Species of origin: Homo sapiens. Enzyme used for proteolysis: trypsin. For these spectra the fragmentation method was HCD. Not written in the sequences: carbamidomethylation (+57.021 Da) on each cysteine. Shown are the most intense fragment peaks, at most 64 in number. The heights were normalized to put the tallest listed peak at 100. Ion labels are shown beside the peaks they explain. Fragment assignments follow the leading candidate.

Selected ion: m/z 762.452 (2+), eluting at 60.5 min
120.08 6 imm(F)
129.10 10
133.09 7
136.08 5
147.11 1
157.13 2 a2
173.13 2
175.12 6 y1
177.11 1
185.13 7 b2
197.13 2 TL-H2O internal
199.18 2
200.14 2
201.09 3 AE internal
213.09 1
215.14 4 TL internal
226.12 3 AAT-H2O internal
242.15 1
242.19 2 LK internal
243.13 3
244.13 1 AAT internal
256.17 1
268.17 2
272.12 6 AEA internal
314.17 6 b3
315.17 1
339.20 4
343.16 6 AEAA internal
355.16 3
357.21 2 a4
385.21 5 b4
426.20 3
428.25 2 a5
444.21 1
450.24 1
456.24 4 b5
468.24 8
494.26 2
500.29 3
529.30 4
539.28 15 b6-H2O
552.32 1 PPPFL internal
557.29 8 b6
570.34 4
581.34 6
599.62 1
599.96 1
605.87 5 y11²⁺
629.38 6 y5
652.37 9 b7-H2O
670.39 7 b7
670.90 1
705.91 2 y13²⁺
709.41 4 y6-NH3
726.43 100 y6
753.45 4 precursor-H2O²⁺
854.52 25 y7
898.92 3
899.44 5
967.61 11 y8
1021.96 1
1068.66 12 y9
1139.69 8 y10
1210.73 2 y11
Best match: IAEAATLKPPPFLR
Confidence in the match: 99%
Formula: C72H118N18O18
Backbone bonds with an ion: 10 of 13
Measured neutral mass: 1522.889 Da
Order not fixed by the main ion series: P10-L13